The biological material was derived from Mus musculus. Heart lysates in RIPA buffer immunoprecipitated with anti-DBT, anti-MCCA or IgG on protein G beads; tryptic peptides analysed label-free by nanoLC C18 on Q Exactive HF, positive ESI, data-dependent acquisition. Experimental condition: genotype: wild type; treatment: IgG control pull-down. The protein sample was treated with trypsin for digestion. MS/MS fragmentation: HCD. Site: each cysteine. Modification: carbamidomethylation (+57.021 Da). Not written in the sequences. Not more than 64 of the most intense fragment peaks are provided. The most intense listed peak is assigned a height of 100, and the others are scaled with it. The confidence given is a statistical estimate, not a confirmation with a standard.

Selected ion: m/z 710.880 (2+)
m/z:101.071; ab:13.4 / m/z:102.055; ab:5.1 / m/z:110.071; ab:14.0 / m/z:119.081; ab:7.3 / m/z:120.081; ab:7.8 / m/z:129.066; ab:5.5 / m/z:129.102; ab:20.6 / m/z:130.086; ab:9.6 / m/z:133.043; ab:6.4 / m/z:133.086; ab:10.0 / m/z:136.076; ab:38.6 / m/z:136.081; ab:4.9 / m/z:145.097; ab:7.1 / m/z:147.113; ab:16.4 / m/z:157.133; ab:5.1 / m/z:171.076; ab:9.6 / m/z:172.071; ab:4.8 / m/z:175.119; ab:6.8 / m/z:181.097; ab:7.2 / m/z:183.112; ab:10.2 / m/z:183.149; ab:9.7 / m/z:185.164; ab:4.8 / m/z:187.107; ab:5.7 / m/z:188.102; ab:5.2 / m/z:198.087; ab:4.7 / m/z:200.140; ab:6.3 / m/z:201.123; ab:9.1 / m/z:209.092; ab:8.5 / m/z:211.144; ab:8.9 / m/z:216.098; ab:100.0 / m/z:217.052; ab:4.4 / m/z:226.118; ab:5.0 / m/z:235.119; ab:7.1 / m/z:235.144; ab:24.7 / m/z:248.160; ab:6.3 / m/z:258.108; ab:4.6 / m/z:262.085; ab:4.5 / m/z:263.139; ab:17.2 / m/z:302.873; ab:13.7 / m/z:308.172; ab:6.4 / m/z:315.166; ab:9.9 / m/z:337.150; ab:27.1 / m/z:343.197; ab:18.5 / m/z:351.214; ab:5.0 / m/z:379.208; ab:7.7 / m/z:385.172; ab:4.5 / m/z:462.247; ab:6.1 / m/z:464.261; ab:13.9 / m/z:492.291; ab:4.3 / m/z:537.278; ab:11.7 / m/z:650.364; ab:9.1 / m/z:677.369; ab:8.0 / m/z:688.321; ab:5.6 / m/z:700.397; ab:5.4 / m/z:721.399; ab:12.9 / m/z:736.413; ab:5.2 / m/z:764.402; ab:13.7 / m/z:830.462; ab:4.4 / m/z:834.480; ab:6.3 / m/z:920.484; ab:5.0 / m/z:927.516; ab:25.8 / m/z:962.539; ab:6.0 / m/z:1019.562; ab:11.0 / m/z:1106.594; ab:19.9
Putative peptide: TNVSGGAIALGHPLGG [99%]
Formula: C61H101N19O20
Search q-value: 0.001
Taxon: Mus musculus
Observed mass: 1419.745 Da
Cleavage: one end was not made by the enzyme
Residues whose order the peaks leave open: T1-N2, G6-A7, G11-H12, P13-G16
Ions assigned: 343.20 is y4 | 537.28 is y6 | 650.36 is y7 | 721.40 is y8 | 834.48 is y9 | 962.54 is y11 | 1019.56 is y12 | 1106.59 is y13 | 216.10 is b2 | 315.17 is b3 | 198.09 is b2-H2O | 385.17 is b4-NH3 | 188.10 is a2 | 308.17 is int. LGH | 379.21 is int. ALGH | 110.07 is Imm-H